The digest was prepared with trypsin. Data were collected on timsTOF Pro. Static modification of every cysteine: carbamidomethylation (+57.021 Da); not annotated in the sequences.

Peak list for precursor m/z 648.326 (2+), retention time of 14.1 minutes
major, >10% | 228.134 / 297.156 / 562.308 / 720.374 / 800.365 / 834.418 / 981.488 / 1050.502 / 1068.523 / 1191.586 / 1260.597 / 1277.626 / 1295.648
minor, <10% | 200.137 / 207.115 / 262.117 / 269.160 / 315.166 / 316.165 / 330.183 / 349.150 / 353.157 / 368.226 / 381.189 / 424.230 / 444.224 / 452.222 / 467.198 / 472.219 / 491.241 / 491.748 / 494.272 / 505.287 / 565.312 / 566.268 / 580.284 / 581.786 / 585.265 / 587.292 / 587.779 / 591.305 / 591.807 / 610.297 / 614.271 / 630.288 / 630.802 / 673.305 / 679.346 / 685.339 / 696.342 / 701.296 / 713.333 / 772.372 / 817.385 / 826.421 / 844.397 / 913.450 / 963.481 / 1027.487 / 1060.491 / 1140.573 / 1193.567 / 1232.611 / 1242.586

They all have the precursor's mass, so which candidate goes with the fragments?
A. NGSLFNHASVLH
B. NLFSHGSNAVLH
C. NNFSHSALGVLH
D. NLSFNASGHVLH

Candidate D. Tally of matched b and y ions: 5 for A, 8 for B, 5 for C and 14 for D.

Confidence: high, 99%
Assignments: [(200.137, "a2"), (228.134, "b2"), (262.117, "int(FN)"), (269.160, "y2"), (297.156, "b3-H2O"), (315.166, "b3"), (316.165, "y6-H2O(2+)"), (349.150, "int(SFN)"), (353.157, "int(ASGH)"), (368.226, "y3"), (381.189, "int(SGHV)"), (444.224, "b4-H2O"), (491.241, "y9(2+)"), (505.287, "y4"), (562.308, "y5"), (591.305, "y11(2+)"), (591.807, "y11(2+) isotope"), (630.288, "b6-NH3"), (720.374, "y7"), (817.385, "y8-NH3"), (834.418, "y8"), (963.481, "y9-H2O"), (981.488, "y9"), (1027.487, "b10"), (1050.502, "y10-H2O"), (1068.523, "y10"), (1140.573, "b11"), (1295.648, "precursor")]